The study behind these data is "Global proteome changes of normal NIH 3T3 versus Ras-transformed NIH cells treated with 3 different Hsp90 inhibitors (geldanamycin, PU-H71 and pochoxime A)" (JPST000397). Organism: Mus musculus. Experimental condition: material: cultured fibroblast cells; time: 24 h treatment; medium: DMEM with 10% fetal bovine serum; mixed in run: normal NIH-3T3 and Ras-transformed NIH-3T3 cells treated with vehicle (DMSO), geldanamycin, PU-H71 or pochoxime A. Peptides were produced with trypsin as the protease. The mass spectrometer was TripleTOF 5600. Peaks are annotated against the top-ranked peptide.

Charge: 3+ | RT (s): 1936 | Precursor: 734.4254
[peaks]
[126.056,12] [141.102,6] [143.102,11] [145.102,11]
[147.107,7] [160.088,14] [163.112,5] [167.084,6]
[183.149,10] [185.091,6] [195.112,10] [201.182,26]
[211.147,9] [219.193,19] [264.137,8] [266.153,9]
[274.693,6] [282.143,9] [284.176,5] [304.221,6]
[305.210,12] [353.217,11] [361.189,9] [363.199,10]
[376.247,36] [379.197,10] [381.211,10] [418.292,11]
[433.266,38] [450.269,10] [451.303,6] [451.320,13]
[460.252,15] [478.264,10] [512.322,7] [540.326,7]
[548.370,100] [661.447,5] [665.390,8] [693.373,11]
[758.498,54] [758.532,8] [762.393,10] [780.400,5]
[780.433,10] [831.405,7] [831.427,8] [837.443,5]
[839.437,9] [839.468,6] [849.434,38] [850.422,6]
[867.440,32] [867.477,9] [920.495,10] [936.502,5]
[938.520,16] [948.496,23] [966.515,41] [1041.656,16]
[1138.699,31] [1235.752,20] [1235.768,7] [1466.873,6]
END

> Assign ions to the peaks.
451.32 [y1 +K[iTRAQ8plex]] | 548.37 [y2 +P] | 274.69 [y2^2] | 661.45 [y3 +L] | 758.50 [y4 +P] | 1041.66 [y7 +PSV] | 1138.70 [y8 +P] | 1235.77 [y9 +P] | 376.25 [b1 +[iTRAQ8plex]-A] | 433.27 [b2 +G] | 693.37 [b4 +PY] | 780.43 [b5 +S] | 867.44 [b6 +S] | 966.52 [b7 +V] | 512.32 [b3-18] | 762.39 [b5-18] | 849.43 [b6-18] | 948.50 [b7-18] | 665.39 [a4] | 938.52 [a7] | 185.09 [int(PS)] | 195.11 [int(PP)] | 282.14 [int(PPS)] | 379.20 [int(PPPS)] | 381.21 [int(SVPP)] | 478.26 [int(PPPSV)] | 305.21 [tag ion]

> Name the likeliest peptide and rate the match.
[iTRAQ8plex]-AGPYSSVPPPSVPLPK[iTRAQ8plex] 0.99

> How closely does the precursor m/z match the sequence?
Theoretical m/z = 734.4312, thus error = -7.9 ppm.

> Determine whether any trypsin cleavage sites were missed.
No.

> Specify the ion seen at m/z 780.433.
m/z 780.433 is due to b5, that is, the first 5 residues (AGPYS), charge 1+.